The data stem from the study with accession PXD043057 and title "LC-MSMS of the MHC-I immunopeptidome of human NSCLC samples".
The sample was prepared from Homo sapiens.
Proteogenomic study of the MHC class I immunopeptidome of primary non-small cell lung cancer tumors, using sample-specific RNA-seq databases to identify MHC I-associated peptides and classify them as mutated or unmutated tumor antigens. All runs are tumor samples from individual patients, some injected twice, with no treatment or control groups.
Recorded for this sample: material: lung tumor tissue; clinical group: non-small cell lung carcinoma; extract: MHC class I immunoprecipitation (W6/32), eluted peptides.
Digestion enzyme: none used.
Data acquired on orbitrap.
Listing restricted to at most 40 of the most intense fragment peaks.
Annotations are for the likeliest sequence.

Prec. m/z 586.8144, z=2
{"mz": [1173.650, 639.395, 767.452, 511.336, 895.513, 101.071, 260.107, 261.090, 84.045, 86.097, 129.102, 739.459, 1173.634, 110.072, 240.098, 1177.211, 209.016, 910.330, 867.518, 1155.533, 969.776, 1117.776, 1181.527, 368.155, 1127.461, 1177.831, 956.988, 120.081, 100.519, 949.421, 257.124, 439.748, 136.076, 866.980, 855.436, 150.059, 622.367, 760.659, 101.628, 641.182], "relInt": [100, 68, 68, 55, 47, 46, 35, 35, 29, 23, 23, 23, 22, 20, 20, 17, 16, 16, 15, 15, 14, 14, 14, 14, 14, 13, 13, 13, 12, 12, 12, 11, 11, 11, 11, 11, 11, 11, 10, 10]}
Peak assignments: 84.045 [imm(Q-NH3)], 86.097 [imm(L/I)], 101.071 [a1], 150.059 [y1], 240.098 [b2-NH3], 257.124 [b2], 260.107 [y2-H2O], 261.090 [y2-NH3], 439.748 [b7-NH3++], 511.336 [int(QRLL)], 622.367 [b5-NH3], 639.395 [b5], 739.459 [a6], 767.452 [b6], 867.518 [a7], 895.513 [b7]
Call: QQRLLQQQM
Confidence in the match: fair
Lower-ranked matches: QRILQQQQM, speculative
Precursor neutral mass: 1171.614 Da